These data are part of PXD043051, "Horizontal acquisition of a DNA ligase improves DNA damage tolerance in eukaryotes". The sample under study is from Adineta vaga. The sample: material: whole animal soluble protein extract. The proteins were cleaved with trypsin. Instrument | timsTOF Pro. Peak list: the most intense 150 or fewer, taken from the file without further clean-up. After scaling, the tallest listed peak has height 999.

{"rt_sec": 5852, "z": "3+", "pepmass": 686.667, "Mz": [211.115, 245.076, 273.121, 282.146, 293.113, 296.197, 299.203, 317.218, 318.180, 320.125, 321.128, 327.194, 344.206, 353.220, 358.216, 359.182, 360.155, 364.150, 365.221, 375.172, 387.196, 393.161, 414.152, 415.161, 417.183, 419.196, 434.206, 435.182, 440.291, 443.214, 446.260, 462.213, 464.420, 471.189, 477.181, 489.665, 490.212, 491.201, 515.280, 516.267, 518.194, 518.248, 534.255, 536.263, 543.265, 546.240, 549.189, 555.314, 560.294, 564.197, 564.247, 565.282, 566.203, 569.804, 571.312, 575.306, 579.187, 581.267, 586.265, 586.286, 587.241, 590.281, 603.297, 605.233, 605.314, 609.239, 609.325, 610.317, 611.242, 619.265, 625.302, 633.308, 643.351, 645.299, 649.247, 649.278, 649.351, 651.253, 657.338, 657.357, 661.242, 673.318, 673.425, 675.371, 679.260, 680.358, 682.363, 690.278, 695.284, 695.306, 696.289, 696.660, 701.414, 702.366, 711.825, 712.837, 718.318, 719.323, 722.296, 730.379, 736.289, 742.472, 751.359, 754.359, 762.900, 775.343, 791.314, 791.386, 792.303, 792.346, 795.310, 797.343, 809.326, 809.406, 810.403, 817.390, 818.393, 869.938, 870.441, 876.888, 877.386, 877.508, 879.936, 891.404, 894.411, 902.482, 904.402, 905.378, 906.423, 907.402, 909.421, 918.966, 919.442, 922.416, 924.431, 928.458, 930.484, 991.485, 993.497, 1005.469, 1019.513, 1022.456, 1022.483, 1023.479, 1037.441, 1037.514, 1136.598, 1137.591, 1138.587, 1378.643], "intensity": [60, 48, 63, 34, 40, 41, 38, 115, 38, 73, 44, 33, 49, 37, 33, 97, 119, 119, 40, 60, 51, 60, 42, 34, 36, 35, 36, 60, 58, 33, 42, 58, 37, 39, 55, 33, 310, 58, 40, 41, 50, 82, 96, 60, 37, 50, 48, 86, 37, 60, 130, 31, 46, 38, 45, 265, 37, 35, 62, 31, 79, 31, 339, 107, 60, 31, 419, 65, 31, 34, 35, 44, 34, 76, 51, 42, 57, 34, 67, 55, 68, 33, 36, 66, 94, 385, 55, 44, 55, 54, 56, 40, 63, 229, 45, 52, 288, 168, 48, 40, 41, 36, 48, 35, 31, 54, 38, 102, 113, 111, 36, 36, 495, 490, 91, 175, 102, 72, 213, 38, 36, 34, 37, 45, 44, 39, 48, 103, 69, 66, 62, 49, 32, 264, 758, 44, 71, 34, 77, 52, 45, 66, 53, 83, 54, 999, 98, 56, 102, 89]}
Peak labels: 317.218 is y3 +AVK | 446.260 is y4 +E | 609.325 is y5 +Y | 680.358 is y6 +A | 809.406 is y7 +E | 924.431 is y8 +D | 1037.514 is y9 +I | 1136.598 is y10 +V | 682.363 is y12^2 +NL | 869.938 is y15^2 +PFM | 320.125 is b3 +GFD | 417.183 is b4 +P | 564.247 is b5 +F | 695.284 is b6 +M | 809.326 is b7 +N | 922.416 is b8 +L | 1378.643 is b12 | 791.386 is y7-H2O | 906.423 is y8-H2O | 907.402 is y8-NH3 | 1019.513 is y9-H2O | 546.240 is b5-H2O | 791.314 is b7-H2O | 792.303 is b7-NH3 | 904.402 is b8-H2O | 905.378 is b8-NH3 | 245.076 is internal DE | 293.113 is internal YE | 360.155 is internal FDP | 364.150 is internal EAY | 393.161 is internal FMN | 490.212 is internal PFMN | 603.297 is internal PFMNL | 702.366 is internal PFMNLV | 810.403 is y7 iso1
ID: GFDPFMNLVIDEAYEAVK (confidence 99%)
PTMs: none
Theoretical neutral mass: 2056.9816 Da
Share of listed intensity explained: 50%
Observed mass: 2056.979 Da